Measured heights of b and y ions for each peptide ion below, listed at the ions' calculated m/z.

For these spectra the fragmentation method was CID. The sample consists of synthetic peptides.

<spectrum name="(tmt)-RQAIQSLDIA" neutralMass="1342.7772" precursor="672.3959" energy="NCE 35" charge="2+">
<x>413.758 457.274 513.817 514.330 571.330 585.367 627.872 698.451 826.510 1141.653</x>
<I>10 30 30 20 999 10 120 20 20 10</I>
<label>"b5++" "b6++" "b7++" "b2" "b8++" "b3" "b9++" "b4" "b5" "b8"</label>
</spectrum>

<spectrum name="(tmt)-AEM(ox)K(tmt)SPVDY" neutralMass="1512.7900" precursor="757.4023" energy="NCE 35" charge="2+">
<x>301.207 430.250 467.775 493.229 511.291 577.285 609.352 666.865 937.519 1021.575 1084.555</x>
<I>30 50 20 10 40 80 100 999 10 30 30</I>
<label>"b1" "b2" "b4++" "y4" "b5++" "b3" "b7++" "b8++" "y6" "b5" "y7"</label>
</spectrum>

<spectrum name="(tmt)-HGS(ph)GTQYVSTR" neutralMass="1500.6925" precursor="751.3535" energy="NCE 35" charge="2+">
<x>276.167 313.169 363.199 367.229 375.163 424.251 456.233 462.267 568.243 591.249 613.774 625.330 648.270 664.298 854.437 877.377 911.458 1040.440 1078.456 1135.478 1139.508 1327.588</x>
<I>40 10 180 190 30 90 20 140 40 60 30 320 70 80 70 110 999 100 50 90 220 30</I>
<label>"y2" "y5++" "y3" "b1" "b5++" "b2" "y8++" "y4" "y10++" "b3" "b9++" "y5" "b4" "b10++" "y7" "b6" "y8" "b7" "y9" "y10" "b8" "b10"</label>
</spectrum>

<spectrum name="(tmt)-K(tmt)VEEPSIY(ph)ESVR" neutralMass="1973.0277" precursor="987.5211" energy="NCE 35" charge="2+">
<x>361.219 490.262 587.428 621.379 644.776 686.497 733.292 742.894 807.415 815.539 846.376 850.931 900.465 933.408 944.582 1030.460 1041.635 1128.667 1159.503 1241.751 1288.546 1387.614 1613.823 1799.923</x>
<I>40 10 240 20 10 160 50 30 30 350 60 90 90 999 769 639 30 30 40 50 30 150 40 40</I>
<label>"y3" "y4" "b1" "b7++" "y10++" "b2" "y5" "b8++" "b9++" "b3" "y6" "b10++" "b11++" "y7" "b4" "y8" "b5" "b6" "y9" "b7" "y10" "y11" "b9" "b11"</label>
</spectrum>

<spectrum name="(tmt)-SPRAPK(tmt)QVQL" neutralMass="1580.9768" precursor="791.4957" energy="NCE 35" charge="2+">
<x>317.202 548.356 570.356 612.385 633.398 641.393 661.919 725.948 738.446 941.598 1012.635 1095.704 1223.762 1265.789 1322.831</x>
<I>70 310 70 320 180 50 380 999 10 130 110 20 30 80 20</I>
<label>"b1" "b6++" "b3" "b7++" "y9++" "b4" "b8++" "b9++" "b5" "y6" "y7" "b6" "b7" "y9" "b8"</label>
</spectrum>

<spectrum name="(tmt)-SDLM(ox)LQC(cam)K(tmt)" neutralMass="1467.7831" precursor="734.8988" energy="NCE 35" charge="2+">
<x>432.229 536.306 777.449 1037.568</x>
<I>999 333 333 666</I>
<label>"b2" "y2" "y4" "y6"</label>
</spectrum>

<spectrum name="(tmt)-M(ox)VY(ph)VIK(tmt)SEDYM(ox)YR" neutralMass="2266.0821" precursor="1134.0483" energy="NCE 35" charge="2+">
<x>338.182 377.206 476.274 485.218 644.861 648.281 719.304 752.898 763.308 810.411 818.372 891.943 892.351 931.456 945.949 965.461 979.383 1046.992 1288.714 1336.641 1449.724 1504.789 1548.793 1619.816 1782.879 1791.823 1890.891 1929.914</x>
<I>30 40 40 40 10 999 40 20 200 50 100 20 120 80 50 30 410 130 310 130 90 140 40 909 50 30 40 10</I>
<label>"y2" "b1" "b2" "y3" "b6++" "y4" "b3" "b8++" "y5" "b9++" "b4" "b10++" "y6" "b5" "y12++" "b11++" "y7" "b12++" "b6" "y8" "y9" "b8" "y10" "b9" "b10" "y11" "y12" "b11"</label>
</spectrum>

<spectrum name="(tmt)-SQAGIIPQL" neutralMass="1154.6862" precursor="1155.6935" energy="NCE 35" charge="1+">
<x>445.261 516.298 573.319 686.403 799.488 1024.599</x>
<I>30 50 150 480 999 80</I>
<label>"b2" "b3" "b4" "b5" "b6" "b8"</label>
</spectrum>

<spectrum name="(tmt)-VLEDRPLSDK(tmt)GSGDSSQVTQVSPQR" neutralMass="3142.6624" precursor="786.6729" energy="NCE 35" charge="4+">
<x>329.239 400.230 408.222 421.750 442.323 470.277 487.262 570.335 571.365 586.331 605.012 666.331 686.392 694.842 698.020 701.376 714.389 735.715 738.358 766.869 768.066 810.767 815.437 820.100 834.988 853.454 858.442 878.504 901.456 907.015 914.505 915.487 939.546 945.498 947.838 964.528 990.524 1003.011 1008.044 1042.564 1046.527 1051.560 1103.069 1115.589 1129.596 1151.595 1165.124 1216.628 1254.689</x>
<I>107 143 71 321 107 71 535 71 642 571 107 71 500 36 107 71 392 214 321 285 428 321 999 571 36 928 321 36 107 71 285 535 178 571 36 71 428 71 71 143 36 71 107 250 71 357 178 606 36</I>
<label>"b1" "y3" "y7++" "b5++" "b2" "b6++" "y4" "b8++" "b3" "y5" "b13+++" "y12++" "b4" "y13++" "y18+++" "b16+++" "y6" "y19+++" "y14++" "y15++" "y20+++" "b19+++" "y7" "y21+++" "b11++" "b20+++" "y22+++" "b12++" "y23+++" "b13++" "y8" "b22+++" "b6" "y16++" "b23+++" "b14++" "b24+++" "y17++" "b15++" "y9" "y18++" "b16++" "y19++" "b17++" "y10" "y20++" "b18++" "y11" "b9"</label>
</spectrum>

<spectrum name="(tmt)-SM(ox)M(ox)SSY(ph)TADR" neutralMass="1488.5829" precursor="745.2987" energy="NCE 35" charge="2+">
<x>290.146 317.202 361.183 462.231 464.238 587.201 611.273 698.305 705.260 785.337 792.292 879.324 1026.360 1028.367 1129.414 1173.395 1200.452 1315.479</x>
<I>60 60 30 30 80 20 80 270 999 20 50 100 60 30 20 40 70 290</I>
<label>"y2" "b1" "y3" "y4" "b2" "y9++" "b3" "b4" "y5" "b5" "y6" "y7" "y8" "b6" "b7" "y9" "b8" "b9"</label>
</spectrum>

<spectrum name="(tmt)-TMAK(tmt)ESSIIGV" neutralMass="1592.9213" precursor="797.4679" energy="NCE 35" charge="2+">
<x>331.218 462.258 510.302 533.295 553.818 597.334 632.363 653.876 704.383 710.418 738.928 890.553 1019.596 1061.640 1106.628 1132.677 1263.718 1306.744</x>
<I>20 10 90 10 50 390 20 829 10 999 450 10 10 20 10 20 20 10</I>
<label>"b1" "b2" "b5++" "b3" "b6++" "b7++" "y10++" "b8++" "y7" "b9++" "b10++" "b4" "b5" "y8" "b6" "y9" "y10" "b8"</label>
</spectrum>

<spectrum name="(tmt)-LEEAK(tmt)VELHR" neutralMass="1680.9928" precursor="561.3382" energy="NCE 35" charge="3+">
<x>175.119 343.254 425.262 472.297 505.819 515.321 541.338 554.305 564.855 601.339 605.859 629.376 653.373 670.380 672.377 685.918 754.448 1370.830</x>
<I>119 48 214 95 48 166 999 24 71 119 166 500 24 166 48 452 904 24</I>
<label>"y1" "b1" "y3" "b2" "y6++" "b5++" "y7++" "y4" "b6++" "b3" "y8++" "b7++" "y5" "y9++" "b4" "b8++" "b9++" "b8"</label>
</spectrum>

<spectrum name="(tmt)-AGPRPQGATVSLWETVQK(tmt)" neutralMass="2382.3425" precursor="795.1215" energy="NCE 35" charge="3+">
<x>301.207 376.276 417.250 504.334 533.304 566.832 582.838 603.403 610.348 611.383 626.354 659.882 682.896 704.450 710.406 745.924 774.435 775.936 833.493 836.494 840.457 886.991 890.981 893.515 940.515 964.553 1004.544 1013.568 1019.572 1042.078 1065.600 1132.656 1164.669 1219.688 1251.701 1364.785 1550.864</x>
<I>46 302 46 720 70 23 209 325 23 70 418 70 813 581 46 116 883 651 372 23 999 23 651 46 372 23 465 70 302 46 23 70 70 70 46 116 46</I>
<label>"b1" "y1" "y5++" "y2" "b9++" "y7++" "b10++" "y3" "y8++" "b4" "b11++" "y9++" "b12++" "y4" "y10++" "y11++" "y12++" "b13++" "y5" "b6" "b14++" "y14++" "b15++" "b7" "b16++" "b8" "b17++" "y16++" "y6" "y17++" "b9" "y7" "b10" "y8" "b11" "b12" "b13"</label>
</spectrum>

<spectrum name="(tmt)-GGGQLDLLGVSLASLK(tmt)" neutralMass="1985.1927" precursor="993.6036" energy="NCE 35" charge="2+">
<x>344.213 376.276 401.235 489.360 502.321 529.293 558.863 576.392 615.405 642.377 647.429 672.919 729.461 757.404 760.513 822.001 847.545 870.488 946.613 983.572 1003.635</x>
<I>30 260 30 100 20 150 20 240 20 110 210 10 30 999 120 20 420 460 130 290 410</I>
<label>"b2" "y1" "b3" "y2" "y8++" "b4" "y9++" "y3" "y10++" "b5" "y4" "y11++" "y12++" "b6" "y5" "y14++" "y6" "b7" "y7" "b8" "y8"</label>
</spectrum>